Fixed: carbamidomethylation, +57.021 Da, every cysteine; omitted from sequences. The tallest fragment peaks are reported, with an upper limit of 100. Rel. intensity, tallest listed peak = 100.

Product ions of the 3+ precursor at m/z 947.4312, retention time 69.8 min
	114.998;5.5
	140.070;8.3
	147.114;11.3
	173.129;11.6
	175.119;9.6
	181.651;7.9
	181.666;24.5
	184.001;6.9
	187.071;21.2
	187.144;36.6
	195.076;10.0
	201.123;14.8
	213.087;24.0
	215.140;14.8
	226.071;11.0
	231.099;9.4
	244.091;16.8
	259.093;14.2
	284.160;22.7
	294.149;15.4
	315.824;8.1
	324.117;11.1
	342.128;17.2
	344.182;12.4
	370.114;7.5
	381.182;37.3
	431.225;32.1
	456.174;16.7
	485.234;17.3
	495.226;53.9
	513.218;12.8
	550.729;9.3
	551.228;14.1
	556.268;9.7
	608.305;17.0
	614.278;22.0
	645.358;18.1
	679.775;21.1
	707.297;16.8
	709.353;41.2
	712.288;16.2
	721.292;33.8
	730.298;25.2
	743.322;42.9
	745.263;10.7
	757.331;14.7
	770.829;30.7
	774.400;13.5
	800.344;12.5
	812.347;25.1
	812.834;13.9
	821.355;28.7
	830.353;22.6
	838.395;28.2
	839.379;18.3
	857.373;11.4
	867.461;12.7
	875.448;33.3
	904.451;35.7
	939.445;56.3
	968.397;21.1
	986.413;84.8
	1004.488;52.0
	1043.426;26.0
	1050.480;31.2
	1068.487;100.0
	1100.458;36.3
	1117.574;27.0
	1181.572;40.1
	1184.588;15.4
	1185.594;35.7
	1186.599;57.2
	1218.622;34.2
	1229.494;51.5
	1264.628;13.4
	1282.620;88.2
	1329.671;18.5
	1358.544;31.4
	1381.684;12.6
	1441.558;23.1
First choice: TPASQEEGGEGGEETVTIETETLNSM[Oxidation]K (0.50); PTASQEEGGEGGEETVTIETETLNSM[Oxidation]K (0.40)
The peaks leave doubt about the order of one residue pair.
Measured neutral mass: 2839.272 Da
Fragment annotation under the best match: y1 147.114, y2 294.149, y3 381.182, y4 495.226, y5 608.305, y6 709.353, y7 838.395, y8 939.445, y9 1068.487, y10 1181.572, y11 1282.620, y12 1381.684, b5 485.234, b6 614.278, b7 743.322, b8 800.344, b9 857.373, b10 986.413, b11 1043.426, b12 1100.458, b13 1229.494, b14 1358.544, y4-CH4SO 431.225, y6-CH4SO 645.358, y7-CH4SO 774.400, y7-NH3 821.355, y8-CH4SO 875.448, y9-CH4SO 1004.488, y9-H2O 1050.480, y10-CH4SO 1117.574, y11-CH4SO 1218.622, y11-H2O 1264.628, b10-H2O 968.397, b15-H2O 1441.558, internal-TV-CO 173.129, internal-EG 187.071, internal-TI-CO 187.144, internal-TV 201.123, internal-ET-H2O 213.087, internal-TI 215.140, internal-ET 231.099, internal-EGG 244.091, internal-EE 259.093, internal-TIE 344.182

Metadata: Species of origin: Mycobacterium tuberculosis H37Rv. Peptides were produced with trypsin as the protease. Measured on Orbitrap Eclipse.